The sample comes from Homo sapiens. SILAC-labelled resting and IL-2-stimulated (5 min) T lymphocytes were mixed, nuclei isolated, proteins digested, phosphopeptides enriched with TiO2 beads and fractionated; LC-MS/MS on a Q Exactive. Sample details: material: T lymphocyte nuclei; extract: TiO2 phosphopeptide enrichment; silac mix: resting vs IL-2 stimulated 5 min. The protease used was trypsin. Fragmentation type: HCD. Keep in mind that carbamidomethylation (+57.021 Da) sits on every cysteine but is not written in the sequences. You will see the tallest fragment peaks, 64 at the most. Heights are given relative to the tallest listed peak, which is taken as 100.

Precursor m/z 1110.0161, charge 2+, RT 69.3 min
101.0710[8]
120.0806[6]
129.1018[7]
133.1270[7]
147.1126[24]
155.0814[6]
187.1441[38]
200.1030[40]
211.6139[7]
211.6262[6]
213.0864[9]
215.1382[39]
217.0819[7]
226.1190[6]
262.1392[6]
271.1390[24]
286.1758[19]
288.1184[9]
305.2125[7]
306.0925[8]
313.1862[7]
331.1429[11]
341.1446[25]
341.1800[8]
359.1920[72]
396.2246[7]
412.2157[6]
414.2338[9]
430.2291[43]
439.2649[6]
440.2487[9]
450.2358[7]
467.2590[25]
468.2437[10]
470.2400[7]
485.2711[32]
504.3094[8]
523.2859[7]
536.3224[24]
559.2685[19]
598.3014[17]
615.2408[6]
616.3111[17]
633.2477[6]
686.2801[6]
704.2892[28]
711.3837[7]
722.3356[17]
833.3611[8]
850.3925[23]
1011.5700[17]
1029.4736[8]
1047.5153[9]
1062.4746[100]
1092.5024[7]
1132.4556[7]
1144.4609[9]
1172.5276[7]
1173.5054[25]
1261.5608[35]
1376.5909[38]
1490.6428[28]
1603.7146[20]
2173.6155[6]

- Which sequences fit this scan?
  TLAQAMLNN[+0.9840]AQPDQYEAPDK, 0.95

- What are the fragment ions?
  147.1126 y1
262.1392 y2
359.1920 y3
430.2291 y4
559.2685 y5
722.3356 y6
850.3925 y7
1062.4746 y9
1261.5608 y11
1376.5909 y12
1490.6428 y13
1603.7146 y14
215.1382 b2
286.1758 b3
414.2338 b4
485.2711 b5
616.3111 b6
129.1018 y1-H2O
341.1800 y3-H2O
412.2157 y4-H2O
833.3611 y7-NH3
1172.5276 y10-H2O
1173.5054 y10-NH3
396.2246 b4-H2O
467.2590 b5-H2O
468.2437 b5-NH3
598.3014 b6-H2O
711.3837 b7-H2O
187.1441 a2
200.1030 int(AQ)
213.0864 int(PD)
226.1190 int(QP)
271.1390 int(AQA)
313.1862 int(LAQ)
331.1429 int(QAM)
341.1446 int(QPD)
633.2477 int(PDQYE)
704.2892 int(PDQYEA)
101.0710 imm. Q

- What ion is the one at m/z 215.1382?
  m/z 215.1382: b2, the first 2 residues (TL), charge 1+.